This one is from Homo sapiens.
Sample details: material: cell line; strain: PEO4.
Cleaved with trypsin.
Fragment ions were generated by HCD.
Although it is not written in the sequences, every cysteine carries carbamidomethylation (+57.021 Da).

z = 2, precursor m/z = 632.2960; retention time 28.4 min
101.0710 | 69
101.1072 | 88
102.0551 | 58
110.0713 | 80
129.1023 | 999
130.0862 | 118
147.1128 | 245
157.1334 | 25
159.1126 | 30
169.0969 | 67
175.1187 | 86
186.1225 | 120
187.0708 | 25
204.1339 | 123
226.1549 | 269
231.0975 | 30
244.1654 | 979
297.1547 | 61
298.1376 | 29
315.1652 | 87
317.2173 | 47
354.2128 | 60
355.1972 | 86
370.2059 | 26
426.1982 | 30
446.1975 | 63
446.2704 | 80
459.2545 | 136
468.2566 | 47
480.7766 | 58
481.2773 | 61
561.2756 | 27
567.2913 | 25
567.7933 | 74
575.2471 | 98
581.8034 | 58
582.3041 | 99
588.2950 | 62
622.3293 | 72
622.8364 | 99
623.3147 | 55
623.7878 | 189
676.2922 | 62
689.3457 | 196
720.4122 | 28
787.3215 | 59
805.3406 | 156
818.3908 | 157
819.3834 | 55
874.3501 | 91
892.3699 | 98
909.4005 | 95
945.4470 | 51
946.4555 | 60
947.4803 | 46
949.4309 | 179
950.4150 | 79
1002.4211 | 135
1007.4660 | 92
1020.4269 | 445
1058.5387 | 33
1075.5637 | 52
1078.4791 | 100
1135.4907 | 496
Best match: KGEMETESQPK
Probability correct: 99%
Competing matches: none found
Calculated mass: 1262.5813 Da
Error: -3.0 ppm
Precursor neutral mass: 1262.577 Da
Order not fixed by the main ion series: none
Fragment ions:
101.0710 | 69 = imm(Q)
101.1072 | 88 = a1
102.0551 | 58 = imm(E)
110.0713 | 80 = n/a
129.1023 | 999 = y1-H2O
130.0862 | 118 = y1-NH3
147.1128 | 245 = y1
157.1334 | 25 = n/a
159.1126 | 30 = n/a
169.0969 | 67 = b2-NH3
175.1187 | 86 = n/a
186.1225 | 120 = b2
187.0708 | 25 = internal-GE
204.1339 | 123 = n/a
226.1549 | 269 = y2-H2O
231.0975 | 30 = internal-ET
244.1654 | 979 = y2
297.1547 | 61 = b3-H2O
298.1376 | 29 = b3-NH3
315.1652 | 87 = b3
317.2173 | 47 = n/a
354.2128 | 60 = y3-H2O
355.1972 | 86 = y3-NH3
370.2059 | 26 = n/a
426.1982 | 30 = n/a
446.1975 | 63 = n/a
446.2704 | 80 = n/a
459.2545 | 136 = y4
468.2566 | 47 = n/a
480.7766 | 58 = n/a
481.2773 | 61 = n/a
561.2756 | 27 = n/a
567.2913 | 25 = n/a
567.7933 | 74 = n/a
575.2471 | 98 = b5
581.8034 | 58 = n/a
582.3041 | 99 = n/a
588.2950 | 62 = y5
622.3293 | 72 = n/a
622.8364 | 99 = n/a
623.3147 | 55 = n/a
623.7878 | 189 = p-NH3++
676.2922 | 62 = b6
689.3457 | 196 = y6
720.4122 | 28 = n/a
787.3215 | 59 = b7-H2O
805.3406 | 156 = b7
818.3908 | 157 = y7
819.3834 | 55 = n/a
874.3501 | 91 = b8-H2O
892.3699 | 98 = b8
909.4005 | 95 = n/a
945.4470 | 51 = n/a
946.4555 | 60 = n/a
947.4803 | 46 = n/a
949.4309 | 179 = y8
950.4150 | 79 = n/a
1002.4211 | 135 = b9-H2O
1007.4660 | 92 = n/a
1020.4269 | 445 = b9
1058.5387 | 33 = n/a
1075.5637 | 52 = n/a
1078.4791 | 100 = y9
1135.4907 | 496 = y10